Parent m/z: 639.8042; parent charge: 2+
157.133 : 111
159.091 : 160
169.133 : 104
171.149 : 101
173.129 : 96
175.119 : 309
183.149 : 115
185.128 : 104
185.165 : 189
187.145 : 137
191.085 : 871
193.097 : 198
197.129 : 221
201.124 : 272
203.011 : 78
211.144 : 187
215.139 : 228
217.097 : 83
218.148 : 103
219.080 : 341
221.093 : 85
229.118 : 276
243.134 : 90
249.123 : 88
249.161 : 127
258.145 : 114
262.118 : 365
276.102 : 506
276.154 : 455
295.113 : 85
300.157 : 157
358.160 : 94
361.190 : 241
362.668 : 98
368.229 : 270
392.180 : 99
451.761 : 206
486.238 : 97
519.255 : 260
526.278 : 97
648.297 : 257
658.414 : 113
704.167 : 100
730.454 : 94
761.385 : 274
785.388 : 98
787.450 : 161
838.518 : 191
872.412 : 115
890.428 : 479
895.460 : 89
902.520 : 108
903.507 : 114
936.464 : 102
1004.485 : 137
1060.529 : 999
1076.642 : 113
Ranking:
* SMGIEIEGWKE (prob. 99%)
Mods: none
Molecular formula: C56H87N13O19S
Theoretical neutral mass: 1277.5962 Da
Precursor error: -1.8 ppm
Explained intensity: 48%
Source protein: Large ribosomal subunit protein uL11 (rplK, O67758)
Explained peaks: 159.091 immonium W; 191.085 a(2); 215.139 internal-IE-28; 219.080 b(2); 243.134 internal-IE; 258.145 y(2)-18; 276.102 b(3); 276.154 y(2); 300.157 internal-GIE; 486.238 internal-IEGW; 519.255 y(4); 648.297 y(5); 761.385 y(6); 872.412 y(7)-18; 890.428 y(7); 1060.529 y(9)

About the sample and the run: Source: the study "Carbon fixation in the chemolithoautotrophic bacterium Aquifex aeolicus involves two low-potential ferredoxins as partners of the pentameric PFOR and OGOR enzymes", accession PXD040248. The sample was obtained from Aquifex aeolicus. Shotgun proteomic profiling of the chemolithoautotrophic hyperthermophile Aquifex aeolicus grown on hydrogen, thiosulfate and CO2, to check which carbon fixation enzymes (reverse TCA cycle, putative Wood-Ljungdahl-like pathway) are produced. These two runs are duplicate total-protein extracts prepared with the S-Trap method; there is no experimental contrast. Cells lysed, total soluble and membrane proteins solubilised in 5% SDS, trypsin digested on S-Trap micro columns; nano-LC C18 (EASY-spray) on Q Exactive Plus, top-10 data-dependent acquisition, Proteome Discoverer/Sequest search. Protease: trypsin. Precursor fragmentation: HCD.